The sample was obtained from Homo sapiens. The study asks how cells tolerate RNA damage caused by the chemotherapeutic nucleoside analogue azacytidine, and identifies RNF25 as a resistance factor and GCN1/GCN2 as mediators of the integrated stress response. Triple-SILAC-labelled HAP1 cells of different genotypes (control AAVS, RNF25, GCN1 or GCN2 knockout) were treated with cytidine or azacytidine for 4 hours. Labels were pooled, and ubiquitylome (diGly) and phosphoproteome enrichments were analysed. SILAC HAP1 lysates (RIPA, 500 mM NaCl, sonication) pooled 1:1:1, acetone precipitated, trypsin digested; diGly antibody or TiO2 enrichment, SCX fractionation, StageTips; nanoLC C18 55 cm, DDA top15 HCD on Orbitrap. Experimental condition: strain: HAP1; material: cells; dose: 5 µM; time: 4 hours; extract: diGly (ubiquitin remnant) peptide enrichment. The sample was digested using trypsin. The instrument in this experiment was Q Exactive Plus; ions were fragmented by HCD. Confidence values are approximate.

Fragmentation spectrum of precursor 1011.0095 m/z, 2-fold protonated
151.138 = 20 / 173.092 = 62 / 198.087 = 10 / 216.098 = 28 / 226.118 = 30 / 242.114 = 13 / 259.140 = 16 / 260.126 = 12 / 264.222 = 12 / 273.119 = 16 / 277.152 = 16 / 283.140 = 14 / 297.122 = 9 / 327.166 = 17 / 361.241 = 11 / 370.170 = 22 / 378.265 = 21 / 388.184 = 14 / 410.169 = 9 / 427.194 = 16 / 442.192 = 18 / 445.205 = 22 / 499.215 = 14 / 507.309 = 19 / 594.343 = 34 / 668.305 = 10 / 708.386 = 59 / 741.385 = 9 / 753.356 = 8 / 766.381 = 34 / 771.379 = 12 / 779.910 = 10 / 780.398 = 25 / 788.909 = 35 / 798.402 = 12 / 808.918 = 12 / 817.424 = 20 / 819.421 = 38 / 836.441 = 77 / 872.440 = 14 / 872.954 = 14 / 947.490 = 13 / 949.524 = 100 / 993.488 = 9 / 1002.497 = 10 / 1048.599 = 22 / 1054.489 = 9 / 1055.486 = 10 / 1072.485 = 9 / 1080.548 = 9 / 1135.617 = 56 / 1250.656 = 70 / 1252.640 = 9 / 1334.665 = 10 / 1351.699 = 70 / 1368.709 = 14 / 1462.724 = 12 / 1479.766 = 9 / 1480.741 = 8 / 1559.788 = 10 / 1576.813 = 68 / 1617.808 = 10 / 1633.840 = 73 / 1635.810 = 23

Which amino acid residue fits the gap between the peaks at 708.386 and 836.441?
The gap comes to 128.055. The residue that fits is glutamine (Q), residue mass 128.059.

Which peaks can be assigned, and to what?
151.138 = y1, 173.092 = b2, 198.087 = SQ-H2O internal, 216.098 = SQ internal, 226.118 = PQ internal, 242.114 = b3-H2O, 260.126 = b3, 264.222 = y2, 273.119 = SQG internal, 283.140 = QGP internal, 327.166 = PQT internal, 361.241 = y3-NH3, 370.170 = b4-H2O, 378.265 = y3, 388.184 = b4, 427.194 = b5-H2O, 442.192 = PQTD internal, 445.205 = b5, 507.309 = y4, 594.343 = y5, 708.386 = y6, 753.356 = b8-H2O, 779.910 = y14-H2O++, 780.398 = y14-NH3++, 788.909 = y14++, 808.918 = y15-NH3++, 817.424 = y15++, 819.421 = y7-NH3, 836.441 = y7, 872.440 = y16-H2O++, 949.524 = y8, 1002.497 = precursor-NH3++, 1048.599 = y9, 1054.489 = b11-H2O, 1055.486 = b11-H2O iso1, 1072.485 = b11, 1135.617 = y10, 1250.656 = y11, 1334.665 = y12-NH3, 1351.699 = y12, 1462.724 = y13-NH3, 1479.766 = y13, 1559.788 = y14-NH3, 1576.813 = y14, 1633.840 = y15

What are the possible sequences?
TASQGPQTDSVIQNSENIK[Label:2H(4)]
Match confidence: confident, 99%